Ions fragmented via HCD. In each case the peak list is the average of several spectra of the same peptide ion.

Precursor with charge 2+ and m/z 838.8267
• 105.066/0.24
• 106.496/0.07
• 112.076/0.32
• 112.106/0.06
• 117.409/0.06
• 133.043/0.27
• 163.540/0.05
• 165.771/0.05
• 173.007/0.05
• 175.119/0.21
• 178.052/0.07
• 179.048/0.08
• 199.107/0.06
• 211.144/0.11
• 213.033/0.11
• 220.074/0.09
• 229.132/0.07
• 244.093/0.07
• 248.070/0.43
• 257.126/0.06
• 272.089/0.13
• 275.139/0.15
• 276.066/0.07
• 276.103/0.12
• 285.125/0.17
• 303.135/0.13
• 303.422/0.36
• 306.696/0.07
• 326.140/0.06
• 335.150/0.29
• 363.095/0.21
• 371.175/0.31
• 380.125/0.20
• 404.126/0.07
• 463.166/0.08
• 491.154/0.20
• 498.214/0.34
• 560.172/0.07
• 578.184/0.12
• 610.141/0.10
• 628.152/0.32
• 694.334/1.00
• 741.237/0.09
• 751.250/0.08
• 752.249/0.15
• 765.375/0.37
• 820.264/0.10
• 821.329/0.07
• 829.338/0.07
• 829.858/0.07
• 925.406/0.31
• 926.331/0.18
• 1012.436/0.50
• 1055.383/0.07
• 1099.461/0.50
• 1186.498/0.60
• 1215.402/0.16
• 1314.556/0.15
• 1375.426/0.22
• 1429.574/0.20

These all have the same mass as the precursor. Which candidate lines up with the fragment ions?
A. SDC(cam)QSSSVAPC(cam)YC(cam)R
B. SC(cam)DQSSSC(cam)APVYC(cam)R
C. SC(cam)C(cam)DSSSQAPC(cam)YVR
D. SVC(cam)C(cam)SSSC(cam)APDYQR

B; SC(cam)DQSSSC(cam)APVYC(cam)R. Series b and y, matched ions: 12 for A, 16 for B, 6 for C and 1 for D.

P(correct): 0.99
Fragment annotation:
C(cam) immonium	133.043
y1	175.119
a2	220.074
internal DQ	244.093
b2	248.070
internal C(cam)D	276.066
internal QSS	303.135
y2	335.150
b3	363.095
internal C(cam)DQ	404.126
a4	463.166
b4	491.154
y3	498.214
b5-H2O	560.172
b5	578.184
y5	694.334
b7	752.249
y6	765.375
y7	925.406
y8	1012.436
y9	1099.461
y10	1186.498
y11	1314.556
y12	1429.574